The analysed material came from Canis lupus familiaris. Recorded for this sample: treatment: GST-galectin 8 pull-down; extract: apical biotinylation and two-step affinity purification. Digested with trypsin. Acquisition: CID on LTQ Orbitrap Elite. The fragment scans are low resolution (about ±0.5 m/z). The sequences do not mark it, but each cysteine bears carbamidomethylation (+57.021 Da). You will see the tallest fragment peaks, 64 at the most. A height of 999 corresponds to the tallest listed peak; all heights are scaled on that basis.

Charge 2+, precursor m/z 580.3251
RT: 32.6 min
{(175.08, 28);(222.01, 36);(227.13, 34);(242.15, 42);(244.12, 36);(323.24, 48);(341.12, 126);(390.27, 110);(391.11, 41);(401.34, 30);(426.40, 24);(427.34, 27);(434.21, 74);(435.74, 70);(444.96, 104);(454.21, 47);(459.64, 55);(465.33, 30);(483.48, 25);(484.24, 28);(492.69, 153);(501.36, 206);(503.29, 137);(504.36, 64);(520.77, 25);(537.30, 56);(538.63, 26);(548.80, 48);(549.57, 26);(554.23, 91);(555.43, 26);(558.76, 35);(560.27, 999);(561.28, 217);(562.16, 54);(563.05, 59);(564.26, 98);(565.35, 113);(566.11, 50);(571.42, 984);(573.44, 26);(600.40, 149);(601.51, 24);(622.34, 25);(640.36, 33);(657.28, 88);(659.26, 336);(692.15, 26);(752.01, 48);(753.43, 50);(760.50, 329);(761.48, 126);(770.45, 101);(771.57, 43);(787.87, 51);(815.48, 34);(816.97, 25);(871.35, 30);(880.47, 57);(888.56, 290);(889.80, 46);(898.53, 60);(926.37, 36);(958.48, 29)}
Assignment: SAIQTVGLQSR, probability 99%
PTMs: none; Elemental formula: C48H86N16O17; Calculated monoisotopic mass: 1158.6357 Da; Error: -0.0 ppm; Explained intensity: 69%; Source protein: Very-long-chain 3-oxoacyl-CoA reductase (HSD17B12, A0A8C0MDV5); Protein positions: 258-268; Species: Canis lupus; Neutral mass: 1158.636 Da
Peak labels: 175.08 is y1 +R | 390.27 is y3 +QS | 503.29 is y4 +L | 560.27 is y5 +G | 659.26 is y6 +V | 760.50 is y7 +T | 888.56 is y8 +Q | 444.96 is y8²⁺ | 600.40 is b6 | 657.28 is b7 +G | 770.45 is b8 +L | 898.53 is b9 +Q | 484.24 is b5-NH3 | 640.36 is b7-NH3 | 753.43 is b8-NH3 | 880.47 is b9-H2O | 501.36 is b5 or y9²⁺ | 571.42 is parent-H2O²⁺ | 391.11 is y3 13C | 561.28 is y5 13C | 601.51 is b6 13C | 761.48 is y7 13C | 771.57 is b8 13C